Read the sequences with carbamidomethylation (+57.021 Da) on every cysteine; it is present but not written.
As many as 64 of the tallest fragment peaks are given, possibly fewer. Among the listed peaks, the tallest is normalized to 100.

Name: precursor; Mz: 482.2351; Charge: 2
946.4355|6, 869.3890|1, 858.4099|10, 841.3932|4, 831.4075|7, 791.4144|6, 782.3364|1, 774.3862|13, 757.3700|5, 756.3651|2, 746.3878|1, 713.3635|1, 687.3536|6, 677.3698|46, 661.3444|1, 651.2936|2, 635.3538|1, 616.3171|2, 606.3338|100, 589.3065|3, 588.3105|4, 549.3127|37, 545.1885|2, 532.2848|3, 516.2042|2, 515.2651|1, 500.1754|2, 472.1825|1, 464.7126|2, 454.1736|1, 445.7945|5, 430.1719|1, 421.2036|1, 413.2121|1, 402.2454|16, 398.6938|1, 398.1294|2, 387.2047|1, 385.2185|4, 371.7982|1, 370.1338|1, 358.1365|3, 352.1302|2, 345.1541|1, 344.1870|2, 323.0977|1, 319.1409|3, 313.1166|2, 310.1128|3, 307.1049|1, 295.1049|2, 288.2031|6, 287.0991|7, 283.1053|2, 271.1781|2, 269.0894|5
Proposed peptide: DGNAGFNIR
ID confidence: almost certain, 99%
Modifications: none
Calculated mass: 962.4570 Da
Explained intensity: 75%
Bonds covered: 6 of 8
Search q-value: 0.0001
Organism: Caulobacter vibrioides
Precursor neutral mass: 962.456 Da
Stretches of unproven order: D1-G2, I8-R9
Matched peaks: b3-H2O (269.0894), y2-NH3 (271.1781), b3 (287.0991), y2 (288.2031), int. GFN (319.1409), b4 (358.1365), y3-NH3 (385.2185), b5-NH3 (398.1294), y3 (402.2454), y4-NH3 (532.2848), y4 (549.3127), y5-NH3 (589.3065), y5 (606.3338), y6 (677.3698), y7-NH3 (774.3862), y7 (791.4144), y8-NH3 (831.4075)

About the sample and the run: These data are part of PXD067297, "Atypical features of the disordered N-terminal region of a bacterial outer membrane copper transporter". Taxonomy: Caulobacter vibrioides NA1000. The sample: strain: NA1000; medium: PYE. Proteolysis: trypsin. Instrument: timsTOF Pro.